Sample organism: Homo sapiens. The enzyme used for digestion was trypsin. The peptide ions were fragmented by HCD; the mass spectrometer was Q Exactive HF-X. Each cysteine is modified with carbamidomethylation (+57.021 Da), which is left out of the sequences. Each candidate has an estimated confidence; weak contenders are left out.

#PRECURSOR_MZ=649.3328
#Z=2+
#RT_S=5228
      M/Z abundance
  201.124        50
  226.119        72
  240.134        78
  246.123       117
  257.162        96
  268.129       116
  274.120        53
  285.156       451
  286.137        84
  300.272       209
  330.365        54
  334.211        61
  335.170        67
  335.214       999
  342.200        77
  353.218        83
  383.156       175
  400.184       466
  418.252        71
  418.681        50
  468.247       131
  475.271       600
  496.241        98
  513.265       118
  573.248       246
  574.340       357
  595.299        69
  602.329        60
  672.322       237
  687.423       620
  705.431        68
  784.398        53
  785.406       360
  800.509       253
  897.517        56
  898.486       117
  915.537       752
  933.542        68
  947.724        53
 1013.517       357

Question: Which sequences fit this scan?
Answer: NGIDILVGT[+79.9663]PGR[+6.0201] [secure, 99%]

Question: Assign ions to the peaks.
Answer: a3 257.16 | b3-NH3 268.13 | b3 285.16 | y3 335.21 | int. IDI 342.20 | b4-NH3 383.16 | b4 400.18 | y4-H3PO4 418.25 | y5-H3PO4 475.27 | b5-NH3 496.24 | b5 513.27 | y5 573.25 | y6-H3PO4 574.34 | y6 672.32 | y7-H3PO4 687.42 | y7 785.41 | y8-H3PO4 800.51 | y8 898.49 | y9-H3PO4 915.54 | y9 1013.52